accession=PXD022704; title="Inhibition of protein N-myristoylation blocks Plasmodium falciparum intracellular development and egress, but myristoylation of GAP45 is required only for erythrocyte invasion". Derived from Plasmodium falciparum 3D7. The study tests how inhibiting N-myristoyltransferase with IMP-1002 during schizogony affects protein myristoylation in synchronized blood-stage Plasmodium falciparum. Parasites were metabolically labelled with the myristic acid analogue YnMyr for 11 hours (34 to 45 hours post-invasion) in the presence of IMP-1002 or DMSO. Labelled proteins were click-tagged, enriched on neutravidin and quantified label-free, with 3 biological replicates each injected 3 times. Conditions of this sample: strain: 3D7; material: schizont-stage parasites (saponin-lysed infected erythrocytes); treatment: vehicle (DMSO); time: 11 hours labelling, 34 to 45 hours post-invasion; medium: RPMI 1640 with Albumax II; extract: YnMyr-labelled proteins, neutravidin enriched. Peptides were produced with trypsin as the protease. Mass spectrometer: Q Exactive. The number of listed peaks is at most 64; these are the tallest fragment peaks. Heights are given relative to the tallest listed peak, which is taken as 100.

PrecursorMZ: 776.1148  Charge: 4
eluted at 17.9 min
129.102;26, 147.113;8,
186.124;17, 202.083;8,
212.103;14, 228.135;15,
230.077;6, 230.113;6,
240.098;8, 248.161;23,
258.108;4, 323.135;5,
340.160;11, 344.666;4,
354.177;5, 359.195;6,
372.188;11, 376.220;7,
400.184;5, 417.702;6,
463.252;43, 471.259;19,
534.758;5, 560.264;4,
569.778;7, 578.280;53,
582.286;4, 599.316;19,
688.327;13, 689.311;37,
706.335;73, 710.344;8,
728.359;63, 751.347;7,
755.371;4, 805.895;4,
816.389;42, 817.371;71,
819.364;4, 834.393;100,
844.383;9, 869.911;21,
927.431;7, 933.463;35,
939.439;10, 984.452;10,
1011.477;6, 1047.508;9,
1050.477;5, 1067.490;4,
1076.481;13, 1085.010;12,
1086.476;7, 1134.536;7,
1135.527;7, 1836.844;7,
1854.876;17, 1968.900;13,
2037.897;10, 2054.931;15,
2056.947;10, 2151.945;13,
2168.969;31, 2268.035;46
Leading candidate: GKGEVQEPNQANKETQN[Deamidated]NSNVQQDSQTK
Posterior probability: 80%
Not ruled out: GKGEVQEPNQANKETQNN[Deamidated]SNVQQDSQTK (10%); GKGEVQEPNQANKETQ[Deamidated]NNSNVQQDSQTK (5%)
Same sequence; the site is what is uncertain.
Taxon: Plasmodium falciparum
Measured neutral mass: 3100.430 Da
Assignments under the best match: 147.113 is y1; 248.161 is y2; 376.220 is y3; 463.252 is y4; 578.280 is y5; 706.335 is y6; 834.393 is y7; 417.702 is y7(2+); 933.463 is y8; 1047.508 is y9; 1134.536 is y10; 186.124 is b2; 372.188 is b4; 471.259 is b5; 599.316 is b6; 728.359 is b7; 939.439 is b9; 569.778 is b11(2+); 755.371 is b14(2+); 805.895 is b15(2+); 869.911 is b16(2+); 927.431 is b17(2+); 984.452 is b18(2+); 2054.931 is b19; 2168.969 is b20; 1085.010 is b20(2+); 2268.035 is b21; 129.102 is y1-H2O; 359.195 is y3-NH3; 560.264 is y5-H2O; 688.327 is y6-H2O; 689.311 is y6-NH3; 344.666 is y6-H2O(2+); 816.389 is y7-H2O; 817.371 is y7-NH3; 354.177 is b4-H2O; 582.286 is b6-NH3; 710.344 is b7-H2O; 1050.477 is b10-NH3; 1836.844 is b17-NH3; 2037.897 is b19-NH3; 2151.945 is b20-NH3; 1076.481 is b20-NH3(2+); 202.083 is int. NS; 212.103 is int. PN; 228.135 is int. VQ; 230.077 is int. N[Deamidated]N; 230.113 is int. TQ; 240.098 is int. QE-H2O; 258.108 is int. QE; 340.160 is int. PNQ